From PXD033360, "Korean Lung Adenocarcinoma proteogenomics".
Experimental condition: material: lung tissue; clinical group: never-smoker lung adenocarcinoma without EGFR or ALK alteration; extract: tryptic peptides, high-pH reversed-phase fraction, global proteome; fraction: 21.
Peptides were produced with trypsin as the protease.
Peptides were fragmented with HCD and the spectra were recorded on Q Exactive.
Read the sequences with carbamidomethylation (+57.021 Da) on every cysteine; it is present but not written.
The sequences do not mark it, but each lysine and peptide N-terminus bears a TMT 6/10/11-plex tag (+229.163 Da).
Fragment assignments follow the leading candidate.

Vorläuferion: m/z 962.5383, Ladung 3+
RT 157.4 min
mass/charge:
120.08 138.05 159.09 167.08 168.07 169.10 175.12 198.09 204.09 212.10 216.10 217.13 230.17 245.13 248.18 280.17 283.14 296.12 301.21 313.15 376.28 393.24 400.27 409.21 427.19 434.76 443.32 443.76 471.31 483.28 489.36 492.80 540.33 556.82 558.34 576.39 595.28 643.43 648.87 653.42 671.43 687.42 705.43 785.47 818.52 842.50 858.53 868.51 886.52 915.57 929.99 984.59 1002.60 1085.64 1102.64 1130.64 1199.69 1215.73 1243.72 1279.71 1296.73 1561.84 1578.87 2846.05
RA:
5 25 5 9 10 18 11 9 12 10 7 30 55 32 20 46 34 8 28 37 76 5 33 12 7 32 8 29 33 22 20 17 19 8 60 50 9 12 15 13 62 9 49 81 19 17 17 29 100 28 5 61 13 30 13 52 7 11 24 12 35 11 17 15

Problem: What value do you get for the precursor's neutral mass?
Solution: In daltons, 2884.593, from (m/z − 1.00728) × 3.

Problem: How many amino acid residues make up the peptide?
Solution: 23 amino acid residues.

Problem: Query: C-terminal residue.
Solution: Lysine, written K.

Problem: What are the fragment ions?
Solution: 376.28 = y1 +K; 489.36 = y2 +I; 576.39 = y3 +S; 705.43 = y4 +E; 818.52 = y5 +L; 915.57 = y6 +P; 1002.60 = y7 +S; 301.21 = b1 +A; 400.27 = b2 +V; 471.31 = b3 +A; 558.34 = b4 +S; 671.43 = b5 +L; 785.47 = b6 +N; 886.52 = b7 +T; 1130.64 = b9 +PF; 1243.72 = b10 +I; 687.42 = y4-H2O; 984.59 = y7-H2O; 492.80 = y7-H2O++; 1085.64 = y8-CH4SO; 1199.69 = y9-CH4SO; 1296.73 = y10-CH4SO; 1578.87 = y13-CH4SO; 540.33 = b4-H2O; 653.42 = b5-H2O; 868.51 = b7-H2O; 443.32 = a3; 643.43 = a5; 858.53 = a7; 1102.64 = a9; 1215.73 = a10; 169.10 = int(PA); 198.09 = int(NT-H2O); 212.10 = int(NP); 216.10 = int(NT); 217.13 = int(PF-CO); 245.13 = int(PF); 283.14 = int(PAN); 313.15 = int(NTP); 120.08 = Imm-F; 230.17 = tag ion

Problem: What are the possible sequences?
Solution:
1. AVASLNTPFIPANPNM[Oxidation]SPLESIK, probability 0.90